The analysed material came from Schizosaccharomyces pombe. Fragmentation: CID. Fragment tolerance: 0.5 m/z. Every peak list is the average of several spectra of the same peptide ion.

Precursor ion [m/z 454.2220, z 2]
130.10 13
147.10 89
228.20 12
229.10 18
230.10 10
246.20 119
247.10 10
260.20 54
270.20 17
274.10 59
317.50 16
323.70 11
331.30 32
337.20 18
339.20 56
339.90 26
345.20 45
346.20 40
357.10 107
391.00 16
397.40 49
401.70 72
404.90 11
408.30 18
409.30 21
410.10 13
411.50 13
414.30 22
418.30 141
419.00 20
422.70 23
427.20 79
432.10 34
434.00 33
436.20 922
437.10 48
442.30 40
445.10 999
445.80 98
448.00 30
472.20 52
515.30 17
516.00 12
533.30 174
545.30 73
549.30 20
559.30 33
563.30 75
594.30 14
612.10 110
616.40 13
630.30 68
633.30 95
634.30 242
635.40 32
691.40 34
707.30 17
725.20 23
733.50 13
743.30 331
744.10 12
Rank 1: ESGTDSALK 99%
Modifications: none | Calculated monoisotopic mass: 906.4294 Da | Order not shown by the fragments: E1-S2
Ions assigned:
147.10,y1+
246.20,a3+
260.20,y2+
274.10,b3+
331.30,y3+
357.10,b4-H2O+
418.30,y4+
445.10,precursor-H2O++
472.20,b5-H2O+
533.30,y5+
559.30,b6-H2O+
630.30,b7-H2O+
634.30,y6+
635.40,y6+ isotope
691.40,y7+
743.30,b8-H2O+